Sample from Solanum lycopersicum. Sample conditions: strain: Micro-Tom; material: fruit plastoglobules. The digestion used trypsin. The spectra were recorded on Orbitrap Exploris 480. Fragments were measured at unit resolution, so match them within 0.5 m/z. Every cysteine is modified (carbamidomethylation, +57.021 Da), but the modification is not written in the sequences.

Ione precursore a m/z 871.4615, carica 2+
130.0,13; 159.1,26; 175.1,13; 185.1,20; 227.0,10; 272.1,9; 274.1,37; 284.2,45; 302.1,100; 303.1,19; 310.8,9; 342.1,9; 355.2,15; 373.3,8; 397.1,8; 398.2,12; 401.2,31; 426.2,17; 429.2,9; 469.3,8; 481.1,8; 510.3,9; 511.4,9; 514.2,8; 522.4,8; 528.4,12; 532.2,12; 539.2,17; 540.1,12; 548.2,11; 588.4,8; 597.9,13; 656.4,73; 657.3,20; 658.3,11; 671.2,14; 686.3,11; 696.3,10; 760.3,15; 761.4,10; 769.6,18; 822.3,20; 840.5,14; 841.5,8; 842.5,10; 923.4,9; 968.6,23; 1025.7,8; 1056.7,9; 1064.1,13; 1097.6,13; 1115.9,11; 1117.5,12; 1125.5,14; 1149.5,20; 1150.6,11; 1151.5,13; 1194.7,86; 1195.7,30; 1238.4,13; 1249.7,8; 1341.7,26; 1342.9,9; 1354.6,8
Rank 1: DWVFPEQALPADLLK (confidence 0.85); alternatively DWVFPEQALPADLIK (confidence 0.10)
Leucine and isoleucine cannot be told apart here.
PTMs: none | Formula: C83H124N18O23 | Precursor mass error: -0.1 ppm | Matched intensity: 54% | Measured neutral mass: 1740.908 Da | Residues whose order the peaks leave open: D1-W2, P10-D12, L13-K15
Explained peaks for the leading candidate:
m/z 159.1: W immonium
m/z 274.1: a2
m/z 284.2: b2-H2O
m/z 302.1: b2
m/z 355.2: y3-H2O
m/z 373.3: y3
m/z 401.2: b3
m/z 548.2: b4
m/z 597.9: y11++
m/z 656.4: y6
m/z 657.3: y6 isotope
m/z 769.6: y7
m/z 840.5: y8
m/z 841.5: y8 isotope
m/z 968.6: y9
m/z 1097.6: y10
m/z 1194.7: y11
m/z 1195.7: y11 isotope
m/z 1341.7: y12